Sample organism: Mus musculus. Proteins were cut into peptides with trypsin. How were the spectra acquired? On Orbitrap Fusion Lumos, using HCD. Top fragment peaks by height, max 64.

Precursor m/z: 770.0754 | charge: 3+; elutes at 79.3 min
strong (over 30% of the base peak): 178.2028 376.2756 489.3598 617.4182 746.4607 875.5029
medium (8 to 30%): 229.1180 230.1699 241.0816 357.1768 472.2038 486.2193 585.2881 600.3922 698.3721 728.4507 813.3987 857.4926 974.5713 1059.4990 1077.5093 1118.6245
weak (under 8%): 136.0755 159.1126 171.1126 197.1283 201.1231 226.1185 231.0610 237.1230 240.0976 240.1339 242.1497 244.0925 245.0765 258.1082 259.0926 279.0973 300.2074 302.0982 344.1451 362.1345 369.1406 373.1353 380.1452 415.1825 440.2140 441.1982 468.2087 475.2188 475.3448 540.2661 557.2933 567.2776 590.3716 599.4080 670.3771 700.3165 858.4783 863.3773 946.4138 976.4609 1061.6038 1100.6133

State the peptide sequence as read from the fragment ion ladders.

The precursor sits at m/z 770.0754 with charge 3+, so the neutral mass is 2307.204 Da.

y ions, from the C-terminus, starting at water plus a proton (19.018):
y1 376.2756: +357.2578 = K(+229.16)
y2 489.3598: +113.0842 = L/I
y3 617.4182: +128.0584 = Q
y4 746.4607: +129.0425 = E
y5 875.5029: +129.0422 = E
y6 974.5713: +99.0684 = V
y7 1061.6038: +87.0325 = S
y8 1118.6245: +57.0207 = G
Between the last y ion and the whole peptide (MH+): 1189.59 = a gap of unknown composition

b series, read from the N-terminus, beginning at a proton (1.007):
b2 171.1126: +170.1053 = a gap, perhaps A + V, or G + L/I
b3 242.1497: +71.0371 = A
b4 357.1768: +115.0271 = D
b5 486.2193: +129.0425 = E
b6 585.2881: +99.0688 = V
b7 698.3721: +113.0840 = L/I
b8 813.3987: +115.0266 = D
b9 976.4609: +163.0622 = Y
b10 1077.5093: +101.0484 = T

From b 1077.5093, y 1118.6245 and the neutral mass: 113.09 = L/I

From these steps alone: [170.1053 Da]ADEVLDYTLGSVEEQLK[TMT6plex]. L = Leu or Ile.

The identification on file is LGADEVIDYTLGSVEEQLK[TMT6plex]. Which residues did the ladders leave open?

170.1053: LG, 170.106 by calculation
Calculated mass 2307.205 Da; observed 2307.204 Da.

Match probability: 0.99
Interpreted peaks: 376.2756 y1, 489.3598 y2, 875.5029 y5, 746.4607 y4, 617.4182 y3, 600.3922 y3-NH3, 585.2881 b6, 1059.4990 b10-H2O, 230.1699 cleaved tag, 1118.6245 y8, 813.3987 b8, 241.0816 int EE-H2O, 857.4926 y5-H2O, 357.1768 b4, 229.1180 int EV, 698.3721 b7, 486.2193 b5, 974.5713 y6, 728.4507 y4-H2O, 1077.5093 b10, 136.0755 imm(Y), 362.1345 int DYT-H2O, 245.0765 int DE, 1061.6038 y7, 240.0976 int EQ-H2O, 344.1451 int DEV, 171.1126 b2, 557.2933 a6, 976.4609 b9, 373.1353 int GADE, 567.2776 b6-H2O, 858.4783 y5-NH3, 201.1231 int EV-CO, 244.0925 int GAD, 1100.6133 y8-H2O, 415.1825 int ADEV, 670.3771 a7, 468.2087 b5-H2O, 259.0926 int EE, 599.4080 y3-H2O, 258.1082 int EQ, 380.1452 int DYT, 242.1497 b3, 279.0973 int DY